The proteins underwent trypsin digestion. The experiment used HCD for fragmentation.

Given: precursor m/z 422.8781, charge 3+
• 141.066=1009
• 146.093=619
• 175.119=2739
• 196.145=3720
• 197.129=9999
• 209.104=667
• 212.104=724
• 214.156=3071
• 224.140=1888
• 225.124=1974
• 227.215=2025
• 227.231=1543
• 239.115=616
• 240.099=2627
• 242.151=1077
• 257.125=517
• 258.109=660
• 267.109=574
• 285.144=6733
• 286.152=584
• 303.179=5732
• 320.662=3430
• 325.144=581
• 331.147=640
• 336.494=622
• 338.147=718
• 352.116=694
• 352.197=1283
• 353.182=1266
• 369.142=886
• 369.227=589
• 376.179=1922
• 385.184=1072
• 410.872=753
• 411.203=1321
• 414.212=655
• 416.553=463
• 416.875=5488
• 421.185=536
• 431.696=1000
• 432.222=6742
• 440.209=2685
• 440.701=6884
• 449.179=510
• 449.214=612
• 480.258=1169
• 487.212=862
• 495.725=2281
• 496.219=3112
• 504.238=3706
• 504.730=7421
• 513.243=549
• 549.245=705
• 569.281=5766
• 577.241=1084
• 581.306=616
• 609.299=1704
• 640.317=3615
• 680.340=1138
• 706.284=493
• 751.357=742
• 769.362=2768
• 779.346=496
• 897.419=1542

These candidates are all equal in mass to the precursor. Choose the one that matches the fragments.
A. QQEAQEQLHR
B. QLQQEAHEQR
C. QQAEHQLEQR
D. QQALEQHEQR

Answer: B
Matches among the b and y ions: 2 for A, 13 for B, 4 for C and 6 for D.

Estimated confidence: 0.99
Peak labels:
- y1, 175.119
- y2, 303.179
- y3, 432.222
- y4, 569.281
- y4++, 285.144
- y5, 640.317
- y5++, 320.662
- y6, 769.362
- y6++, 385.184
- y7, 897.419
- y7++, 449.214
- y8++, 513.243
- b2, 242.151
- y2-NH3, 286.152
- y3-H2O, 414.212
- y6-H2O, 751.357
- y6-H2O++, 376.179
- y7-H2O++, 440.209
- y7-NH3++, 440.701
- y8-H2O++, 504.238
- y8-NH3++, 504.730
- b2-H2O, 224.140
- b2-NH3, 225.124
- b3-H2O, 352.197
- b3-NH3, 353.182
- b4-H2O, 480.258
- b5-H2O, 609.299
- b6-H2O, 680.340
- a2, 214.156
- p-H2O+++, 416.875
- int(AH), 209.104
- int(HE-CO), 239.115
- int(QE-H2O), 240.099
- int(QQ), 257.125
- int(QE), 258.109
- int(HE), 267.109
- int(EAH), 338.147